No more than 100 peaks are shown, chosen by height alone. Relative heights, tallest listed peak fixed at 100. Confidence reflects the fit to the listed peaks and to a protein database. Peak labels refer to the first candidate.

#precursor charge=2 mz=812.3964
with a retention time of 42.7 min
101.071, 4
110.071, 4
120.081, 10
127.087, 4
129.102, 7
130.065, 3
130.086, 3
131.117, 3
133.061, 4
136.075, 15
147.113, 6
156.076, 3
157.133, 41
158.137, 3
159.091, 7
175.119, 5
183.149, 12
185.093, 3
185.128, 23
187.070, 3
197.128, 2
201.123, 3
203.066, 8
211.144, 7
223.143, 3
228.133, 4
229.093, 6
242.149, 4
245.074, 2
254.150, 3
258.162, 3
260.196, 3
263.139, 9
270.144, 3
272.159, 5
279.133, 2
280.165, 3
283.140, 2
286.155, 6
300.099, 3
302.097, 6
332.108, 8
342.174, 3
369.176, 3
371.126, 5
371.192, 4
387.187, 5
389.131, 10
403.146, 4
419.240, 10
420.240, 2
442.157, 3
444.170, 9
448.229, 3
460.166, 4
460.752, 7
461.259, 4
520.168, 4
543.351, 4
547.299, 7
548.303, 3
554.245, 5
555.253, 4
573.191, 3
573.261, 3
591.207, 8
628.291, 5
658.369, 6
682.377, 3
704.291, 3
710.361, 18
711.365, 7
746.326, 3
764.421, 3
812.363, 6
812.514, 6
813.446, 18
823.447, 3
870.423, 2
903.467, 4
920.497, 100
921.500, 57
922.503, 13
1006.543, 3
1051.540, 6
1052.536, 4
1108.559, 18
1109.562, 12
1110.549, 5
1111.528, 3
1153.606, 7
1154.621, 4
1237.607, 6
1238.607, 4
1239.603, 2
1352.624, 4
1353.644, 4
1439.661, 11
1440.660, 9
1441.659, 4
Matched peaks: 263.139 (y2 +PF) | 419.240 (y3 +R) | 547.299 (y4 +Q) | 710.361 (y5 +Y) | 823.447 (y6 +I) | 920.497 (y7 +P) | 460.752 (y7 2+) | 1051.540 (y8 +M) | 1108.559 (y9 +G) | 1237.607 (y10 +E) | 1352.624 (y11 +D) | 1439.661 (y12 +S) | 185.128 (b2 +AI) | 272.159 (b3 +S) | 387.187 (b4 +D) | 704.291 (b7 +EGM) | 903.467 (y7-NH3) | 254.150 (b3-H2O) | 369.176 (b4-H2O) | 157.133 (a2) | 183.149 (int(PI-CO)) | 187.070 (int(EG)) | 201.123 (int(IS)) | 203.066 (int(SD)) | 211.144 (int(PI)) | 245.074 (int(DE)) | 302.097 (int(DEG)) | 332.108 (int(SDE)) | 389.131 (int(SDEG)) | 448.229 (int(YQR)) | 658.369 (int(PIYQR)) | 101.071 (immonium Q) | 120.081 (immonium F) | 136.075 (immonium Y) | 158.137 (a2 isotope) | 420.240 (y3 isotope) | 548.303 (y4 isotope) | 711.365 (y5 isotope) | 921.500 (y7 isotope) | 922.503 (y7 2nd isotope) | 1052.536 (y8 isotope) | 1109.562 (y9 isotope) | 1238.607 (y10 isotope) | 1239.603 (y10 2nd isotope) | 1440.660 (y12 isotope) | 1441.659 (y12 2nd isotope)
Possible sequences:
1) AISDEGMPIYQRPF (firm)
Elemental formula: C73H110N18O22S
Monoisotopic mass: 1622.7763 Da
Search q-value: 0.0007
Measured neutral mass: 1622.778 Da
Residues the ladder does not order: A1-I2, P13-F14

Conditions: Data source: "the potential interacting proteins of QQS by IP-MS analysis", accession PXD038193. Sample source (organism): Arabidopsis thaliana. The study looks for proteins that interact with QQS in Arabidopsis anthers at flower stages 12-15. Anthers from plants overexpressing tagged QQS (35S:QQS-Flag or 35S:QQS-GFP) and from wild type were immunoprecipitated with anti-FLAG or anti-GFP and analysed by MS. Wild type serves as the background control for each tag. Sample details: material: anthers; time: flower stage 12-15; genotype: QQS overexpression (35S:QQS-Flag); extract: anti-FLAG immunoprecipitation. The digesting enzyme was trypsin. Acquisition: HCD on LTQ.